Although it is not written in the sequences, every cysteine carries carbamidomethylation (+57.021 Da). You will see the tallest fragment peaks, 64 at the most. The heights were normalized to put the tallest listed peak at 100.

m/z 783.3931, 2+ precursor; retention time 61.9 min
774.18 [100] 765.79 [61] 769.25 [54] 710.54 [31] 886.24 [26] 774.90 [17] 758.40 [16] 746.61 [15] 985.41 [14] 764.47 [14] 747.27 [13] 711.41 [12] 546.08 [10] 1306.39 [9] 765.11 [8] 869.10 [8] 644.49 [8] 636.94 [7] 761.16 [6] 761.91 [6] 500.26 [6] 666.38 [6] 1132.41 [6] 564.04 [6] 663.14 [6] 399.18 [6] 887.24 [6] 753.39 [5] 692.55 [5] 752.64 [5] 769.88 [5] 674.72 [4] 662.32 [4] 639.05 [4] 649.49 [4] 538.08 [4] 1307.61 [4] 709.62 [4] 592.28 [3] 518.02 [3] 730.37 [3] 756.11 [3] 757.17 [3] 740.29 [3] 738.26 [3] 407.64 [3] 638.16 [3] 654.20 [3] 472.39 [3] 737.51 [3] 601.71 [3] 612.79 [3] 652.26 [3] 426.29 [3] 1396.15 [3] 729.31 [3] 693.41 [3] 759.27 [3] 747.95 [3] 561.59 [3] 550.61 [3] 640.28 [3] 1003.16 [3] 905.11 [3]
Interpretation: QMSSFVQNGSTFVK[Label:13C(6)] - 0.99
Mods: a heavy SILAC label on K14
Formula: C62[13C]6H106N18O22S
Calculated mass: 1564.7651 Da
Error: +4.2 ppm
Share of listed intensity explained: 41%
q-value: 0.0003
Neutral mass: 1564.772 Da
Stretches of unproven order: Q1-M2, N8-S10, F12-K14
Assignments: y3 399.18; y4 500.26; b5-NH3 564.04; a6 652.26; b6-H2O 662.32; b6-NH3 663.14; y13-H2O++ 710.54; y7-H2O 740.29; y7 758.40; y7 iso1 759.27; precursor-H2O++ 774.18; y8 886.24; y8 iso1 887.24; y9 985.41; y10 1132.41; y12 1306.39

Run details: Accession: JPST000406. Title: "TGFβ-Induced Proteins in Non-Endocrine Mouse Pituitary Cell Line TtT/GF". Sample from Mus musculus. TtT/GF cells SILAC-labelled (light Arg/Lys vs 13C6 Arg/Lys); vehicle (light) mixed with TGFβ or SB431542 (heavy) samples; proteins fractionated into about 24 fractions; LC-MS/MS on LTQ Orbitrap. Sample details: strain: TtT/GF; material: cultured cells; silac mix: vehicle (light) and SB431542 TGFβ receptor I inhibitor (heavy); fraction: fraction 20. Protease used: trypsin. Measurements were performed with LTQ Orbitrap as the instrument. MS2 resolution: low (0.5 m/z tolerance).